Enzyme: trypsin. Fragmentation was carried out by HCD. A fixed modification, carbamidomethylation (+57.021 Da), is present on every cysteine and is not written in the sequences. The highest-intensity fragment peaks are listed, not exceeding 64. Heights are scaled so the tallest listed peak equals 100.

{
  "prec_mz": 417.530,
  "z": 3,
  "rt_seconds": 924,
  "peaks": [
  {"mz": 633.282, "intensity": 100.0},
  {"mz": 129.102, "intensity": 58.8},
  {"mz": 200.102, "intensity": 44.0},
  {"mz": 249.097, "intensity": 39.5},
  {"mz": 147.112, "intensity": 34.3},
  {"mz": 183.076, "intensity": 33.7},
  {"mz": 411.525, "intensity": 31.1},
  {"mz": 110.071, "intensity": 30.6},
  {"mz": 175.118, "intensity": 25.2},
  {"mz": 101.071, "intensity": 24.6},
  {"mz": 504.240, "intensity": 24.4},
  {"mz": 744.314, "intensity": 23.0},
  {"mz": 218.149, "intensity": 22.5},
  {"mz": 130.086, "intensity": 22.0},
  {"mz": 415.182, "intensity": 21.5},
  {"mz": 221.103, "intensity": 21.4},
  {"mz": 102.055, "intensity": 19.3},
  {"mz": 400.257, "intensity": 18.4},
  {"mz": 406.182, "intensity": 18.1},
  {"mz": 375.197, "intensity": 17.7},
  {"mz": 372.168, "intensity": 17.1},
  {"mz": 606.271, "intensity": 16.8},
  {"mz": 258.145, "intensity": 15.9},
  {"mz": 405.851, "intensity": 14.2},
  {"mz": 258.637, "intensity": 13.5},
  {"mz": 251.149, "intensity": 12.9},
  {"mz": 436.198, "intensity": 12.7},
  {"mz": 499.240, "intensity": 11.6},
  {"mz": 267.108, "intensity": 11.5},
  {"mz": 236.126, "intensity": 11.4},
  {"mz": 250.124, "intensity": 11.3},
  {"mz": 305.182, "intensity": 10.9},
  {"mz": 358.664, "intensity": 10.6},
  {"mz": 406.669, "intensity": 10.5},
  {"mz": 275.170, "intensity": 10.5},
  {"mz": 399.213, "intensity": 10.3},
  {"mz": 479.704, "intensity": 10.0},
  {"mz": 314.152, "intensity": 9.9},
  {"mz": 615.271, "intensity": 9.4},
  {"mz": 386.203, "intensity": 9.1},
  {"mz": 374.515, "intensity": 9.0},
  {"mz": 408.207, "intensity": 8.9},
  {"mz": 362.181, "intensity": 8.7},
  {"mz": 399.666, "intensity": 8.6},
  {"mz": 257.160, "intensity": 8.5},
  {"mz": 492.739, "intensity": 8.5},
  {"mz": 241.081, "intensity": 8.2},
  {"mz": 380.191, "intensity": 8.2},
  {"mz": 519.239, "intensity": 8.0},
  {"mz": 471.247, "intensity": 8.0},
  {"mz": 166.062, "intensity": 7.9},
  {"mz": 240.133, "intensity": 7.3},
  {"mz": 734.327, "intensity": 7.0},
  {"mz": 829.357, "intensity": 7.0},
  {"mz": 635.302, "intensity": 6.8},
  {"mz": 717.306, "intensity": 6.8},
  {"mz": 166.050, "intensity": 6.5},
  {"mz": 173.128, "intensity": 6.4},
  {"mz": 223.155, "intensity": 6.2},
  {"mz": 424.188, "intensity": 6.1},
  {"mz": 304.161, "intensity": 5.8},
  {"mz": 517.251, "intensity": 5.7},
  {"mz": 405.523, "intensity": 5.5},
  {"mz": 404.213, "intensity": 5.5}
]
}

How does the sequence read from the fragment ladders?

The neutral mass of the precursor (m/z 417.530, 3+) is 1249.568 Da.

From the C-terminus, the y series, with water plus one proton (19.018) as its origin:
y1 147.112: +128.094 = K
y2 275.170: +128.058 = Q
y3 404.213: +129.043 = E
y4 519.239: +115.026 = D
y5 606.271: +87.032 = S
y6 734.327: +128.056 = Q
Subtract the last y ion from the whole peptide (MH+): 516.25 = a stretch of undetermined residues

b series, N-terminal end first, starting from the mass of a proton (1.007):
b2 267.108: +266.101 = a gap that may be E + H (this step gives no order)
b3 380.191: +113.083 = L/I
b4 517.251: +137.060 = H

Sequence with mass gaps: (266.101 Da)LHQSDEQK. L = Leu or Ile.

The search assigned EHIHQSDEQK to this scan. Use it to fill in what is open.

- EH: calculated 266.102, observed 266.101
Total: 1249.569 Da calculated, 1249.568 Da from the precursor.

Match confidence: confident
What each peak is: Q immonium = 101.071, a1 = 102.055, H immonium = 110.071, y1-H2O = 129.102, y1-NH3 = 130.086, y1 = 147.112, b2-H2O = 249.097, b4-H2O²⁺ = 250.124, y2-H2O = 257.160, y2-NH3 = 258.145, b2 = 267.108, y2 = 275.170, b5-H2O²⁺ = 314.152, y6-H2O²⁺ = 358.664, b3-H2O = 362.181, y9³⁺ = 374.515, b3 = 380.191, y3-H2O = 386.203, y3 = 404.213, precursor-H2O³⁺ = 411.525, b7-H2O²⁺ = 415.182, b7²⁺ = 424.188, y7²⁺ = 436.198, b8-H2O²⁺ = 479.704, y8²⁺ = 492.739, b4-H2O = 499.240, b4 = 517.251, y4 = 519.239, y5 = 606.271, y6-NH3 = 717.306, y6 = 734.327, b7-H2O = 829.357